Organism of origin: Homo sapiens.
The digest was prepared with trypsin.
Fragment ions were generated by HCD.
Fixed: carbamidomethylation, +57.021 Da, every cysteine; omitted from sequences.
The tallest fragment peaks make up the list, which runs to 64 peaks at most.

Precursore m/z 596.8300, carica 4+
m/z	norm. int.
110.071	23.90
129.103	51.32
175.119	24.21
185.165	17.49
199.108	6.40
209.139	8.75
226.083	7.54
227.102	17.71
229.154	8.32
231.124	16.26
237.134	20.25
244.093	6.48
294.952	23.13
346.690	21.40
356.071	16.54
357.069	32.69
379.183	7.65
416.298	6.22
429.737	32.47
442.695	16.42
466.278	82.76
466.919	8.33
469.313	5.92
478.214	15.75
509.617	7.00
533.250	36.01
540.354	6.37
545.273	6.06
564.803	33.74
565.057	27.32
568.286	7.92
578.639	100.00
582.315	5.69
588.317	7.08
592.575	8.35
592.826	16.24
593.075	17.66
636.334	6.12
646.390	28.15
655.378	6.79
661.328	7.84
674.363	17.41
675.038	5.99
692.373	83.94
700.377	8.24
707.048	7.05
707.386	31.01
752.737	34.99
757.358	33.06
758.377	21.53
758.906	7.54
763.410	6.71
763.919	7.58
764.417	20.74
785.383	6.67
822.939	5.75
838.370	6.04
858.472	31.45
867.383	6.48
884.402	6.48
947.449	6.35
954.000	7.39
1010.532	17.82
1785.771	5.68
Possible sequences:
- KHVLYVEHRHLNPDTELKR 99%
Monoisotopic mass: 2383.2873 Da; Mass error: +1.5 ppm; Organism: Homo sapiens; Observed mass: 2383.291 Da; Residues whose order the peaks leave open: Y5-V6, E7-N12, P13-D14, T15-E16, L17-K18
Annotated peaks: 110.071 imm(H), 175.119 y1, 416.298 y3, 429.737 y7++, 509.617 b12+++, 564.803 y18++++, 565.057 y18++++ isotope, 592.575 precursor-NH3++++, 592.826 precursor-NH3++++ isotope, 593.075 precursor-NH3++++ 2nd isotope, 636.334 y15+++, 646.390 y5, 707.048 y17+++, 752.737 y18+++, 763.919 b12++, 822.939 y13++, 858.472 y7, 954.000 y15++, 1010.532 y16++